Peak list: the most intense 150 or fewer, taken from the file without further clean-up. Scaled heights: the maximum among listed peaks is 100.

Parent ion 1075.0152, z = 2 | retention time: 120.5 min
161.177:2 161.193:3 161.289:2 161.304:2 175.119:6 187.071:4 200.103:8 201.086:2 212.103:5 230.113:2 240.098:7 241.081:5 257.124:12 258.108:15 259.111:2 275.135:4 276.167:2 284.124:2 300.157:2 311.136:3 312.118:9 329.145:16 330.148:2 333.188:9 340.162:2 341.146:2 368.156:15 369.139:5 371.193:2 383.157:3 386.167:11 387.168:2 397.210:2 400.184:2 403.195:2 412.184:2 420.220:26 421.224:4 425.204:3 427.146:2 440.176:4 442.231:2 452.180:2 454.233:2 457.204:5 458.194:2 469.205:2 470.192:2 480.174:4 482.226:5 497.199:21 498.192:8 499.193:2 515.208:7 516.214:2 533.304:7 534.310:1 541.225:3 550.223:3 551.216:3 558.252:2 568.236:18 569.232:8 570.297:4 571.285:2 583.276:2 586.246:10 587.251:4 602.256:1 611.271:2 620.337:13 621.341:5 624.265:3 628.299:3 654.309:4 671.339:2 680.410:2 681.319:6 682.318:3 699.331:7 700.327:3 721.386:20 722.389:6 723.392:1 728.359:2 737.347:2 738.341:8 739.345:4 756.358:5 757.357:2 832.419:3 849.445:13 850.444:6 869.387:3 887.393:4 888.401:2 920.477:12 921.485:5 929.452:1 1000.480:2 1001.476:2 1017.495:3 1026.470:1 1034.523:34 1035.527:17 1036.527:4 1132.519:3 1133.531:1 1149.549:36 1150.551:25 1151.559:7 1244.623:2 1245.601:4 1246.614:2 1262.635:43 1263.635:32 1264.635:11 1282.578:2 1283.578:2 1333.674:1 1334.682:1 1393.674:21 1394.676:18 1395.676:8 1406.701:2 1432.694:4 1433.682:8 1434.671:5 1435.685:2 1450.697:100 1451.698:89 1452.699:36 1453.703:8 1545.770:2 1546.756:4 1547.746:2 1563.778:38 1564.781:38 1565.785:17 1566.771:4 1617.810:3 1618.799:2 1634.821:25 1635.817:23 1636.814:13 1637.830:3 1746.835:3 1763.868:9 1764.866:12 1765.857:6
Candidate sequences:
1. EGAQEALGMLDNAQTSISGTR, high, 99%
Precursor error: +1.9 ppm; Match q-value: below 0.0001; From protein: Flagellin (fliC5, Q6H8R3); Residues: 185-205; Order taken from the database: E1-G2
Annotation:
1450.697: y14
1451.698: y14 isotope
1262.635: y12
1563.778: y15
1564.781: y15 isotope
1149.549: y11
1452.699: y14 2nd isotope
1034.523: y10
1263.635: y12 isotope
420.220: y4
1634.821: y16
1150.551: y11 isotope
1635.817: y16 isotope
1393.674: y13
497.199: b5-H2O
721.386: y7
1394.676: y13 isotope
568.236: b6-H2O
1035.527: y10 isotope
1565.785: y15 2nd isotope
329.145: internal AQE
368.156: b4-H2O
258.108: b3
620.337: y6
849.445: y8
1636.814: y16 2nd isotope
257.124: internal GAQ
1764.866: y17 isotope
920.477: y9
386.167: b4
1264.635: y12 2nd isotope
586.246: b6
1763.868: y17
333.188: y3
738.341: b8-H2O
1453.703: y14 3rd isotope
200.103: internal AQ
1395.676: y13 2nd isotope
1433.682: y14-NH3
240.098: b3-H2O
1151.559: y11 2nd isotope
515.208: b5
533.304: y5
699.331: b7
722.389: y7 isotope
1765.857: y17 2nd isotope
850.444: y8 isotope
681.319: b7-H2O
175.119: y1
921.485: y9 isotope
369.139: b4-NH3
621.341: y6 isotope
756.358: b8
1432.694: y14-H2O
1036.527: y10 2nd isotope
887.393: b9
587.251: b6 isotope
421.224: y4 isotope
739.345: b8-H2O isotope
1245.601: y12-NH3
1546.756: y15-NH3
187.071: b2
1132.519: y11-NH3
682.318: b7-H2O isotope
311.136: internal AQE-H2O
1746.835: y17-NH3
1637.830: y16 3rd isotope
832.419: y8-NH3
1017.495: y10-NH3
869.387: b9-H2O
757.357: b8 isotope
1547.746: y15-NH3 isotope
201.086: internal EA
1000.480: b10
442.231: internal QEAL
387.168: b4 isotope
276.167: y2
888.401: b9 isotope
400.184: internal AQEA
671.339: a7
1545.770: y15-H2O
1246.614: y12-NH3 isotope
371.193: internal EALG
1283.578: b13-H2O isotope
330.148: internal AQE isotope
230.113: a3
516.214: b5 isotope
403.195: y4-NH3
1244.623: y12-H2O
558.252: a6
1282.578: b13-H2O
728.359: a8
259.111: b3 isotope
1001.476: b10 isotope
534.310: y5 isotope
723.392: y7 2nd isotope
1133.531: y11-NH3 isotope

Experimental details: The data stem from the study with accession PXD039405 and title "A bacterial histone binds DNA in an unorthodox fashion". Conditions of this sample: organism: Bdellovibrio bacteriovorus; material: cells; extract: whole cell extract; method: Q Exactive, HCD, 120 min gradient. The proteins had been digested by trypsin. Method used for fragmentation: HCD.